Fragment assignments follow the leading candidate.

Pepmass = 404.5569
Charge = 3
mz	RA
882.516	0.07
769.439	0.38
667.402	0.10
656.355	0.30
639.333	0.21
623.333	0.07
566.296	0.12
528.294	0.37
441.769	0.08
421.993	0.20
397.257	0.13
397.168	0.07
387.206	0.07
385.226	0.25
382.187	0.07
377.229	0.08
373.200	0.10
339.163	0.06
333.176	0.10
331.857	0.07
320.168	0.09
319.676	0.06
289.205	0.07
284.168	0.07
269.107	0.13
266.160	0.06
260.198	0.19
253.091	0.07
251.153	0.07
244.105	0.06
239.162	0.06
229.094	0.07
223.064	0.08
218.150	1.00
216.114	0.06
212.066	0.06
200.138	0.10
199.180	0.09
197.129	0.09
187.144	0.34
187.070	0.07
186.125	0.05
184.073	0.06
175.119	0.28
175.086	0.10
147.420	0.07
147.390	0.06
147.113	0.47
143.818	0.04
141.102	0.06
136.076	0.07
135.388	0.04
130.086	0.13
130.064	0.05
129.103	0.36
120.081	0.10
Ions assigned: 129.103 [y1-H2O], 130.086 [y1-NH3], 147.113 [y1], 212.066 [b2-NH3], 229.094 [b2], 260.198 [y2], 320.168 [y5-NH3^2+], 385.226 [y6^2+], 397.168 [int QMH], 397.257 [y3], 441.769 [y7^2+], 528.294 [y4], 639.333 [y5-NH3], 656.355 [y5], 769.439 [y6], 882.516 [y7]
Rank 1: NNTLLQMHIK (65%); or NNTLIQMHIK (35%)
These differ only by I and L, which have the same mass.

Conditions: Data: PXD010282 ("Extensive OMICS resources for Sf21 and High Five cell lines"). Species listed for the study: Spodoptera frugiperda and Trichoplusia ni. Conditions of this sample: strain: High Five; material: cells; extract: tryptic peptides, high pH reversed-phase prefractionated; method: MaxQuant Andromeda peak list, HCD FTMS. Proteins were subjected to digestion with trypsin. The peak lists were processed by MaxQuant, which moves fragments of known charge to their 1+ m/z.